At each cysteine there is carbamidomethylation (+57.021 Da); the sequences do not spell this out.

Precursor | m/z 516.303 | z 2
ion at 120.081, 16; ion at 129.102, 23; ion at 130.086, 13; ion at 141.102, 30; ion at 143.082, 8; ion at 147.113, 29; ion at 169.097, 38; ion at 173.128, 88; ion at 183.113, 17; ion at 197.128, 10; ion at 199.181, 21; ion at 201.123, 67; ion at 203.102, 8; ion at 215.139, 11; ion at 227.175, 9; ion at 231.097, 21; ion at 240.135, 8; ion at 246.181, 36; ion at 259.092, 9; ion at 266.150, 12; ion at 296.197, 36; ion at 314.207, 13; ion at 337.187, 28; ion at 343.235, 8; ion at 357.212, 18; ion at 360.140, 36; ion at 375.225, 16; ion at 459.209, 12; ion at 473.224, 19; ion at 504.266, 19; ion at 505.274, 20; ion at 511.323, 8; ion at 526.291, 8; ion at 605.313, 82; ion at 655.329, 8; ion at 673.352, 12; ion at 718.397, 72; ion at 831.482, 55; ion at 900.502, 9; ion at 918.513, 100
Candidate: ISLLTEEVK - 99%
Theoretical neutral mass: 1030.5910 Da
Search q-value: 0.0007
Species: Chlorella vulgaris
Observed mass: 1030.591 Da
Ions assigned: y1-H2O+ (129.102) | y1-NH3+ (130.086) | y1+ (147.113) | a2+ (173.128) | b2-H2O+ (183.113) | LT-H2O internal (197.128) | LL-CO internal (199.181) | b2+ (201.123) | TE-CO internal (203.102) | LT internal (215.139) | LL internal (227.175) | TE internal (231.097) | y2+ (246.181) | EE internal (259.092) | b3-H2O+ (296.197) | b3+ (314.207) | y3-H2O+ (357.212) | TEE internal (360.140) | y3+ (375.225) | TEEV internal (459.209) | LTEE internal (473.224) | y4+ (504.266) | y5+ (605.313) | y6+ (718.397) | y7+ (831.482) | y8-H2O+ (900.502) | y8+ (918.513)

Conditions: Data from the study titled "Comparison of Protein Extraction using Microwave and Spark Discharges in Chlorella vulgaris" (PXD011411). Source species: Chlorella vulgaris. Sample conditions: material: whole cells; treatment: spark discharge; extract: pellet; time: directly processed. Protease used: trypsin. Precursors were fragmented using HCD; instrument: Q Exactive.